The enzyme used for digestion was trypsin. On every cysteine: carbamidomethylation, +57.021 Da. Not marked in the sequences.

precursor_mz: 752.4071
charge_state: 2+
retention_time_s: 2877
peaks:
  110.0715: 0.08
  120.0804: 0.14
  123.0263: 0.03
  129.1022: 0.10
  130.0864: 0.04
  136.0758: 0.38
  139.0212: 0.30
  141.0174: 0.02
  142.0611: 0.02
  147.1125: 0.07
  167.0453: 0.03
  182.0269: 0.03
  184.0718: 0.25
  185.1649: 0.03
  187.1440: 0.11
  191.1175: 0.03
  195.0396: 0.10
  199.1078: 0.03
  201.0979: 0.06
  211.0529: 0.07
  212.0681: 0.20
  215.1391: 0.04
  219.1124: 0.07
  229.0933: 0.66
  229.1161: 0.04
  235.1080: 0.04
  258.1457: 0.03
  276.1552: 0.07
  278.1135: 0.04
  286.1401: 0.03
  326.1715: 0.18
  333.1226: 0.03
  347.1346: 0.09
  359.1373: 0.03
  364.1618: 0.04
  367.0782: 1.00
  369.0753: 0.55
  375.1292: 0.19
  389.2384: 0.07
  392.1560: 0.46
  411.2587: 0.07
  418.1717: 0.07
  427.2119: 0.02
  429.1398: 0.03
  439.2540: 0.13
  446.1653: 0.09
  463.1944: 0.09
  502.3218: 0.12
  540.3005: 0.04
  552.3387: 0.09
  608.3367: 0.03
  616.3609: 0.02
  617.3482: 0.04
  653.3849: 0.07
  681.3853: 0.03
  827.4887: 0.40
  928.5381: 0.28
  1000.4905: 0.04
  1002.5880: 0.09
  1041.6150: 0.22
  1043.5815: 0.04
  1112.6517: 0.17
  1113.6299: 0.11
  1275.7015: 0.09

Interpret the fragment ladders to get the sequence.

The uncharged mass of the precursor at m/z 752.4071 (2+) is 1502.800 Da.

y ladder (C-terminus first), start = water + proton (19.018):
y1 147.1125: +128.0947 = K
y2 276.1552: +129.0427 = E
y3 389.2384: +113.0832 = L/I
y4 502.3218: +113.0834 = L/I
y5 617.3482: +115.0264 = D
y7 827.4887: +210.1405 = possibly L/I + P
y8 928.5381: +101.0494 = T
y9 1041.6150: +113.0769 = L/I
y10 1112.6517: +71.0367 = A
Last y ion to whole peptide (MH+): 391.16 = unidentified residues

Take a proton (1.007) as the start and read the b series from the N-terminus:
b2 229.0933: +228.0860 = possibly M + P, or N + N
b3 392.1560: +163.0627 = Y
b4 463.1944: +71.0384 = A

Reading, N- to C-terminus: [gap 228.0860]YALT[gap 210.1405]DLLEK (unresolved stretches are given as masses). L = Leu or Ile.

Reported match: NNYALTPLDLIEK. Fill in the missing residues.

NN accounts for the 228.0860 gap (calc. 228.086).
PL accounts for the 210.1405 gap (calc. 210.137).
Peptide mass: 1502.798 Da (calculated).

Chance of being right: 99%
Explained peaks:
mz,ion
147.1125,y1+
276.1552,y2+
389.2384,y3+
502.3218,y4+
617.3482,y5+
827.4887,y7+
928.5381,y8+
1041.6150,y9+
1112.6517,y10+
229.0933,b2+
392.1560,b3+
463.1944,b4+
129.1022,y1-H2O+
130.0864,y1-NH3+
258.1457,y2-H2O+
212.0681,b2-NH3+
375.1292,b3-NH3+
446.1653,b4-NH3+
201.0979,a2+
364.1618,a3+
187.1440,LT-CO internal
199.1078,TP internal
215.1391,LT internal
229.1161,LD internal
235.1080,YA internal
278.1135,NY internal
326.1715,PLD internal
439.2540,PLDL internal
552.3387,PLDLI internal
681.3853,PLDLIE internal
136.0758,Imm-Y